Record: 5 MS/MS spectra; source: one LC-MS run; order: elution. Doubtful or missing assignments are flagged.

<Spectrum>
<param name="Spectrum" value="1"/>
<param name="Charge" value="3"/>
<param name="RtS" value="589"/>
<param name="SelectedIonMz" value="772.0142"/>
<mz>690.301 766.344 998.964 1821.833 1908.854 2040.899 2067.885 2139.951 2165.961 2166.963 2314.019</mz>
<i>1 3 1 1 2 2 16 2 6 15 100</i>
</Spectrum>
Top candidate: SSGSSSSGSGSGSGKRGGGGSGNEVVE (low, 60%)
Fragment ions: 2314.019 -> precursor, 2067.885 -> b25, 2166.963 -> b26, 1908.854 -> y22, 2139.951 -> y25, 1821.833 -> y21

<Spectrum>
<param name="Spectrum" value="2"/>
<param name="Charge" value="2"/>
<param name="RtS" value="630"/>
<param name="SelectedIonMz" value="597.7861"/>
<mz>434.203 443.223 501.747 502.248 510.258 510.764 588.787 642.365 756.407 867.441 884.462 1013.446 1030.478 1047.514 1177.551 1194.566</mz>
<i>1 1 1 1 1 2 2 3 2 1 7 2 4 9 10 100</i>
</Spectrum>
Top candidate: RKDIENQYE (very high, 99%)
Intensity explained: 18%; Backbone bonds with an ion: 4 of 8; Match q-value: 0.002; Source protein: Keratin, type I cytoskeletal 9 (KRT9, P35527); Position in protein: 338-346
Fragment ions: 1047.514 -> b8, 884.462 -> b7, 1030.478 -> b8-NH3, 642.365 -> b5, 588.787 -> precursor-H2O^2, 756.407 -> b6, 867.441 -> b7-NH3

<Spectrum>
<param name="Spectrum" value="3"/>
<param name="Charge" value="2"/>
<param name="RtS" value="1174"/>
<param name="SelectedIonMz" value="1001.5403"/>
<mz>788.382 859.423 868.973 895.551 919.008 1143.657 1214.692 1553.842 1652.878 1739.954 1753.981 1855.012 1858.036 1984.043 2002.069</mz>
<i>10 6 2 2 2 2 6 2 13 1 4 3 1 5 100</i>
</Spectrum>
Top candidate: GIIKPGMVVTFAPQNVTTE (high, 90%)
Intensity explained: 88%; Backbone bonds with an ion: 6 of 18; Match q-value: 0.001; Source protein: Elongation factor 1-alpha (eef-1A.1, P53013); Position in protein: 270-288
Fragment ions: 2002.069 -> precursor, 788.382 -> y7, 1214.692 -> b12, 859.423 -> y8, 1753.981 -> b17, 1855.012 -> b18, 895.551 -> b9, 1553.842 -> b15, 1143.657 -> b11, 868.973 -> b17-NH3^2, 919.008 -> b18-H2O^2

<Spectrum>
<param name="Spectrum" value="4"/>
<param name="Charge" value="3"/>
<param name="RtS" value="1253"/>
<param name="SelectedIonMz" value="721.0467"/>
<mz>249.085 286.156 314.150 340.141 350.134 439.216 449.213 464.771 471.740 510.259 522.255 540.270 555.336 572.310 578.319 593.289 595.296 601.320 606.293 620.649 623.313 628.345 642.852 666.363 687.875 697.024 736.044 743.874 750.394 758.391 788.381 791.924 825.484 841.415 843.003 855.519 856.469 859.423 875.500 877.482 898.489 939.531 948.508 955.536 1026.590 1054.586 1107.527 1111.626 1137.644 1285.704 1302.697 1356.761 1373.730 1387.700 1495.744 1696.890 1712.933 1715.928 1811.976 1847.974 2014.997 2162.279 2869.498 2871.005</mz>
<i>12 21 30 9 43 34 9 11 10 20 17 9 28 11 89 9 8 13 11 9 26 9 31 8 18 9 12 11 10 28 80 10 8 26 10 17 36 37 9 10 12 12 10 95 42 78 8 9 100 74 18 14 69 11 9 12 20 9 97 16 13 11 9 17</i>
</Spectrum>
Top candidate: (ac)-TGIIKPGM(ox)VVTFAPQNVTTE (very low, 30%)
Fragment ions: 1137.644 -> b11-H2O, 1811.976 -> b17, 955.536 -> b9, 578.319 -> b11^2, 788.381 -> y7, 1054.586 -> b10, 1285.704 -> b12-NH3, 1373.730 -> b13, 859.423 -> y8, 856.469 -> b8, 642.852 -> b12-H2O^2, 841.415 -> y8-H2O, 1712.933 -> b16, 1302.697 -> b12, 1847.974 -> y17, 948.508 -> b18-NH3^2, 1107.527 -> y10

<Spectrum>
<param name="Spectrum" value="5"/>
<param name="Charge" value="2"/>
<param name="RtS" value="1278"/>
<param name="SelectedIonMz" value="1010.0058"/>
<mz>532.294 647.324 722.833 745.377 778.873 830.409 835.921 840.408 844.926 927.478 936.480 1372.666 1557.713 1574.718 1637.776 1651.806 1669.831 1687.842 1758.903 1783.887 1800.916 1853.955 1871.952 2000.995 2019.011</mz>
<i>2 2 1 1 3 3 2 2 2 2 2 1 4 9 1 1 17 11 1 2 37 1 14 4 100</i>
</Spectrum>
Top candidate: ILSMDNSRNLDLDSIIAE (high, 85%)
Intensity explained: 93%; Backbone bonds with an ion: 6 of 17
Fragment ions: 2019.011 -> precursor, 1800.916 -> b16, 1669.831 -> b15-H2O, 1871.952 -> b17, 1687.842 -> b15, 1574.718 -> b14, 1557.713 -> b14-NH3, 778.873 -> b14-H2O^2, 532.294 -> y5, 1783.887 -> b16-NH3, 835.921 -> b15-NH3^2, 647.324 -> y6, 936.480 -> b17^2, 927.478 -> b17-H2O^2, 1853.955 -> b17-H2O, 1372.666 -> b12

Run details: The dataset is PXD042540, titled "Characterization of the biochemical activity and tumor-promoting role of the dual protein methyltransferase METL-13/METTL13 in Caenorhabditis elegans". Sample: Caenorhabditis elegans. The protein sample was treated with Glu-C for digestion.